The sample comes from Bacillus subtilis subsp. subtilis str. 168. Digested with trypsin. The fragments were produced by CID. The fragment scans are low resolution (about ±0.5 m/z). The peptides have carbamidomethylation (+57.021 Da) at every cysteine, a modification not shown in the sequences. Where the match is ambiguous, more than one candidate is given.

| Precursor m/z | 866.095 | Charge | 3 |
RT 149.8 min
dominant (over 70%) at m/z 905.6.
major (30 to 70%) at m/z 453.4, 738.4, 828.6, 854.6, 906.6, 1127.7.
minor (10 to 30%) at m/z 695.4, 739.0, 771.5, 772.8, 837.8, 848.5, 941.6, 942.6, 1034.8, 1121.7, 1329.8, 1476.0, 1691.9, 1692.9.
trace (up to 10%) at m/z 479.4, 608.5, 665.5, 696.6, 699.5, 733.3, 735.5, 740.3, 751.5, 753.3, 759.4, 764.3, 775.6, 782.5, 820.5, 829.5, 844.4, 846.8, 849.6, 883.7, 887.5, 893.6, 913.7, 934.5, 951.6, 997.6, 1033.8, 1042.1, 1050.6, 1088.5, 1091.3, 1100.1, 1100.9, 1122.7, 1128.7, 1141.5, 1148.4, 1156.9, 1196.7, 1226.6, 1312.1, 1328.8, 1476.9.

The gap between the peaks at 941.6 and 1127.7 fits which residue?
That is a gap of 186.1, so it matches tryptophan (W) (residue mass 186.1).

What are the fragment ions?
479.4 y4 | 695.4 y6 | 905.6 y8 | 453.4 y8^2 | 1034.8 y9 | 1121.7 y10 | 735.5 y13^2 | 1100.1 y19^2 | 771.5 b7 | 941.6 b9 | 1127.7 b10 | 1328.8 b12 | 738.4 b13^2 | 1691.9 b15 | 846.8 b15^2 | 951.6 b17^2 | 1196.7 b11-18 | 837.8 b15-18^2 | 1050.6 b19-18^2 | 828.6 y14^2 or b8 | 696.6 y6 isotope | 906.6 y8 isotope | 942.6 b9 isotope | 1122.7 y10 isotope | 1128.7 b10 isotope | 1692.9 b15 isotope

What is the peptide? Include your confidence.
1. IGINPFEGLWSNFSEPISEGFQK, probability 99%